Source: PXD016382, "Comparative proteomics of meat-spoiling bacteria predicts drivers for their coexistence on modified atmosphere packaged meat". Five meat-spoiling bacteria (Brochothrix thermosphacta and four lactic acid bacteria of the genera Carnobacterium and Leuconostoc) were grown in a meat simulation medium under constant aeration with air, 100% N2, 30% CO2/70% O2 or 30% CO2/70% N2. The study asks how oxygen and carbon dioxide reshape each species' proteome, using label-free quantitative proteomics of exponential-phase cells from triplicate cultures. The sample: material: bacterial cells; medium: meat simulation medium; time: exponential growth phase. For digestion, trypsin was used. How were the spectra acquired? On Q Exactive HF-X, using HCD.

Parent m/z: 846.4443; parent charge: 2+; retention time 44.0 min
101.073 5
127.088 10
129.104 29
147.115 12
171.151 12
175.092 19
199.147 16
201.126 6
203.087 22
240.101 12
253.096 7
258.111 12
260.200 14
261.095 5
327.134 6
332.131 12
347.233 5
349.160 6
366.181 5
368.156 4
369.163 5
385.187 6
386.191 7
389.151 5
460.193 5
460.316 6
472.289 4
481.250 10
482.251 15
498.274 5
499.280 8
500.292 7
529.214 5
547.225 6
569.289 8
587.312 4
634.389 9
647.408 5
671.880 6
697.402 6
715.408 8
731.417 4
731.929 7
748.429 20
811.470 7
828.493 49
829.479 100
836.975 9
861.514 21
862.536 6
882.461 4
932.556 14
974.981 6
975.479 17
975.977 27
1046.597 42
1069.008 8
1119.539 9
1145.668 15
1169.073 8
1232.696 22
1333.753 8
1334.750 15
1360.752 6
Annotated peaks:
- 101.073: immonium Q
- 129.104: y(1)-H2O
- 147.115: y(1)
- 175.092: a(2)
- 203.087: b(2)
- 260.200: y(2)
- 332.131: b(3)
- 389.151: internal-MEQ
- 460.193: b(4)
- 460.316: y(4)
- 529.214: b(5)-H2O
- 547.225: b(5)
- 634.389: y(6)
- 671.880: y(13)-H2O^2
- 748.429: y(7)
- 861.514: y(8)
- 932.556: y(9)
- 1046.597: y(10)
- 1145.668: y(11)
- 1232.696: y(12)
- 1360.752: y(13)
Ranked matches:
  AMEQSVNALNSSTVIK (0.99)
Mods: none; Molecular formula: C70H122N20O26S; Theoretical neutral mass: 1690.8560 Da; Mass error: +10.7 ppm; Explained intensity: 38%; Bond coverage: 12 of 15; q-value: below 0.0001; Order not fixed by the main ion series: A1-M2, T13-V14